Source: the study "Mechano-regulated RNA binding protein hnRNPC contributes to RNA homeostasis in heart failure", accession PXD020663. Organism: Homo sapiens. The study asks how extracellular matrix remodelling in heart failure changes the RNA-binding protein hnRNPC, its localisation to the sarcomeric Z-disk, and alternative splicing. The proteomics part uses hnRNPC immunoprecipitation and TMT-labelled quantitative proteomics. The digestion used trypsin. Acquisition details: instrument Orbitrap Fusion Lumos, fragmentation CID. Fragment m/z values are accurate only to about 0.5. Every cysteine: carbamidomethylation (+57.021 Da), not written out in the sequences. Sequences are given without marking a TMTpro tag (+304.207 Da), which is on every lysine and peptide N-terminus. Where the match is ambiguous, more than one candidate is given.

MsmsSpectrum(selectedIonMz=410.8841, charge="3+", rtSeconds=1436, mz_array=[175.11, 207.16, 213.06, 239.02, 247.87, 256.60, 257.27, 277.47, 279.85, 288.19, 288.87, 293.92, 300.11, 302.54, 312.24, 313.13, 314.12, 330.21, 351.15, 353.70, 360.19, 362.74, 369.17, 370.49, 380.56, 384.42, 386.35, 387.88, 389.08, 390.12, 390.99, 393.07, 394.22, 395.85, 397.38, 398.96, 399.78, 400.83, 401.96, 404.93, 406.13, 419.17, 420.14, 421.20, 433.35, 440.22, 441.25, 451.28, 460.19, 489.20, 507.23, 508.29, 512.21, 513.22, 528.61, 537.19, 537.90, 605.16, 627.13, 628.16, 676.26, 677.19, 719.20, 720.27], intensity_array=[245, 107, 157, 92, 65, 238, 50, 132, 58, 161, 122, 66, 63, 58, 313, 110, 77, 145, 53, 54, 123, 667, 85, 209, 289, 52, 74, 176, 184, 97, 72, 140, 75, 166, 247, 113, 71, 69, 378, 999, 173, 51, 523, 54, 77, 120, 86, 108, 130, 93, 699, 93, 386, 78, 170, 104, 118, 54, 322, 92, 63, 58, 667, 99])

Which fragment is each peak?
175.11 -> y1 | 207.16 -> y3 2+ | 256.60 -> y4 2+ | 312.24 -> y2 | 360.19 -> b4 2+ | 362.74 -> y6 2+ | 404.93 -> parent-H2O 3+ | 420.14 -> b1 | 421.20 -> b1 isotope | 451.28 -> b6-H2O 2+ | 460.19 -> b6 2+ | 489.20 -> b2-H2O | 507.23 -> b2 | 508.29 -> b2 isotope | 512.21 -> y4 | 513.22 -> y4 isotope | 528.61 -> b7 2+ | 627.13 -> y5 | 628.16 -> y5 isotope | 719.20 -> b4 | 720.27 -> b4 isotope

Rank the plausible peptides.
1. DSPDVTHR: 0.99

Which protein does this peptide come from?
Spectrin beta chain, erythrocytic (SPTB, P11277), residues 815 to 822.

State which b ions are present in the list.
b1, b2, b4, b6 and b7.

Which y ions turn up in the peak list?
y1, y2, y3, y4, y5 and y6.

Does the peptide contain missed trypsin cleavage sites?
No site was missed.